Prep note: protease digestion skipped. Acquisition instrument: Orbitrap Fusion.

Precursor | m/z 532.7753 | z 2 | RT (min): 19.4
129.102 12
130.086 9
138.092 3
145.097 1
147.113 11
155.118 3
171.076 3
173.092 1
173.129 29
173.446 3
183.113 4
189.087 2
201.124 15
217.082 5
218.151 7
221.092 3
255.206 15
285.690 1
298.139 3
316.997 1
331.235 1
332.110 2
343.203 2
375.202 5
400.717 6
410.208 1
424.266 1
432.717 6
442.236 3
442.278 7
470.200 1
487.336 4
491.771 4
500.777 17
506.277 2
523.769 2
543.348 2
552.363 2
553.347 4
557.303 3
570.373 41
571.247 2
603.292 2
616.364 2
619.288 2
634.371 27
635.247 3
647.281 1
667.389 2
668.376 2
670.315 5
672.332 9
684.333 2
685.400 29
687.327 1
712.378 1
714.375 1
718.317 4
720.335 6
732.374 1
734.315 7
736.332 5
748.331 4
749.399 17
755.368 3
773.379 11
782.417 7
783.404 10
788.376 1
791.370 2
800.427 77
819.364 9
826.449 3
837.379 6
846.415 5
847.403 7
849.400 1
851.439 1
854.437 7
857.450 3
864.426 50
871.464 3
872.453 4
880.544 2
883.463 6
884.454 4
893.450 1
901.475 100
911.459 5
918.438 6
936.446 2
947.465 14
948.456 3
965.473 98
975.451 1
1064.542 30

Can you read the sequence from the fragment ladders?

Taking the precursor at m/z 532.7753 with its charge of 2+, we get a neutral mass of 1063.536 Da.

y series (read from the C-terminus; start 19.018, water plus a proton):
y1 147.113: +128.095 = K
y2 218.151: +71.038 = A
y3 331.235: +113.084 = L/I
y4 487.336: +156.101 = R
y5 634.371: +147.035 = M(+15.99)
y6 749.399: +115.028 = D
y7 864.426: +115.027 = D
y8 965.473: +101.047 = T
From the last y ion up to MH+: 99.07 = V

b series, read from the N-terminus, starting from a proton (1.007):
b2 201.124: +200.117 = a gap (could be L/I + S, or T + V, in either order)
b(n) 734.315: +533.191 = residues not identified by this step
b(n) 847.403: +113.088 = L/I
b(n) 918.438: +71.035 = A
MH+ - H2O - last b ion: 128.09 = K

This spectrum was matched to VTDDM(+15.99)RIAK, which has a computed mass of 1063.533 Da. Caveat: nothing in these steps tells L from I.

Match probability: 99%
Fragment matches: 129.10 -> y1-H2O, 130.09 -> y1-NH3, 147.11 -> y1, 173.13 -> a2, 183.11 -> b2-H2O, 201.12 -> b2, 218.15 -> y2, 298.14 -> b3-H2O, 331.24 -> y3, 332.11 -> int(TDD), 343.20 -> y6-CH4SO++, 375.20 -> y6++, 400.72 -> y7-CH4SO++, 432.72 -> y7++, 487.34 -> y4, 500.78 -> parent-CH4SO++, 523.77 -> parent-H2O++, 570.37 -> y5-CH4SO, 634.37 -> y5, 670.32 -> b6-CH4SO, 685.40 -> y6-CH4SO, 732.37 -> y6-NH3, 734.32 -> b6, 749.40 -> y6, 783.40 -> b7-CH4SO, 800.43 -> y7-CH4SO, 846.42 -> y7-H2O, 847.40 -> b7, 854.44 -> b8-CH4SO, 864.43 -> y7, 901.48 -> y8-CH4SO, 918.44 -> b8, 947.47 -> y8-H2O, 948.46 -> y8-NH3, 965.47 -> y8, 1064.54 -> parent